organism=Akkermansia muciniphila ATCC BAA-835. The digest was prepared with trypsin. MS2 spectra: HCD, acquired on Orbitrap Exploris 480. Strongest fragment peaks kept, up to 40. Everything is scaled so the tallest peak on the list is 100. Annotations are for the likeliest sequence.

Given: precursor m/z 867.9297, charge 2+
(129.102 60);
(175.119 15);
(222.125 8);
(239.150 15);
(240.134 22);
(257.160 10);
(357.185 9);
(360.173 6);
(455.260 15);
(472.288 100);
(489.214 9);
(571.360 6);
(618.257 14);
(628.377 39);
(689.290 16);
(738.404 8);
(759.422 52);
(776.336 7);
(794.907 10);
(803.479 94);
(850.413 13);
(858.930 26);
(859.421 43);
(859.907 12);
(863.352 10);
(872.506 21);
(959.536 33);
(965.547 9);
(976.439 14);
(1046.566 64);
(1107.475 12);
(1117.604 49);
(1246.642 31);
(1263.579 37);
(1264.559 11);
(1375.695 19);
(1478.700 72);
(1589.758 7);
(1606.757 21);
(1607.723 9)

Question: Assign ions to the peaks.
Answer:
175.119: y1
239.150: b2-H2O
240.134: b2-NH3
257.160: b2
360.173: b3
455.260: y4-NH3
472.288: y4
489.214: b4
571.360: y5
618.257: b5
628.377: y6
689.290: b6
759.422: y7
776.336: b7
858.930: prec-H2O^2+
859.421: prec-NH3^2+
863.352: b8
872.506: y8
959.536: y9
976.439: b9
1046.566: y10
1107.475: b10
1117.604: y11
1246.642: y12
1263.579: b12
1375.695: y13
1478.700: y14
1606.757: y15

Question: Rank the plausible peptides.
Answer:
* KQCEEASSIMGVPSLR	99%